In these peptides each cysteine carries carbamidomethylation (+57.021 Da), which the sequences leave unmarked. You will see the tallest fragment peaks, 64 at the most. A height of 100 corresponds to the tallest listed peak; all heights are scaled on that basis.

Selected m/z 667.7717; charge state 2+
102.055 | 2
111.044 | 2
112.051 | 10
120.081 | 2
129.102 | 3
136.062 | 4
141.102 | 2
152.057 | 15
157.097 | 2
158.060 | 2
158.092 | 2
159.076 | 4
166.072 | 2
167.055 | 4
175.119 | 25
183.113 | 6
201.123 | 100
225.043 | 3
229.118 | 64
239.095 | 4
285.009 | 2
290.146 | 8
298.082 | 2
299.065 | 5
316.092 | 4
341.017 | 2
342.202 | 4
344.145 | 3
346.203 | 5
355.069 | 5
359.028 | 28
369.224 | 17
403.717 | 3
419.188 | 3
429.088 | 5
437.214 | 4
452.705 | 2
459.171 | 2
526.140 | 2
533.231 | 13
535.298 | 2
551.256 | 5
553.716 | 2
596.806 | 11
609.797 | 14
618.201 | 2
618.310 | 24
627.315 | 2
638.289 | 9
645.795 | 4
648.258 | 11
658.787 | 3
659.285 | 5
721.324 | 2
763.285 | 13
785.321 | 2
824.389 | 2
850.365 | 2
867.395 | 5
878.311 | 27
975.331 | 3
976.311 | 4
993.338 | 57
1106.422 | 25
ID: DLLDDDDNEDR, very strong
Modifications: none | Monoisotopic mass: 1333.5270 Da | Mass error: +1.4 ppm | Share of listed intensity explained: 61% | Cleavages seen: 9 of 10 | Protein's organism: Homo sapiens
Peak identities: 102.055: imm. E; 158.092: y1-17; 175.119: y1; 201.123: a2; 229.118: b2; 290.146: y2; 342.202: b3; 344.145: LDD internal; 419.188: y3; 459.171: LDDD internal; 533.231: y4; 553.716: y9^2; 648.258: y5; 763.285: y6; 878.311: y7; 975.331: y8-18; 976.311: y8-17; 993.338: y8; 1106.422: y9

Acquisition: The sample material stems from Homo sapiens. Tissue lysis, tryptic digestion, phosphopeptide enrichment, LC-MS/MS on a Q Exactive. Conditions of this sample: method: Q Exactive. Fragmentation | HCD.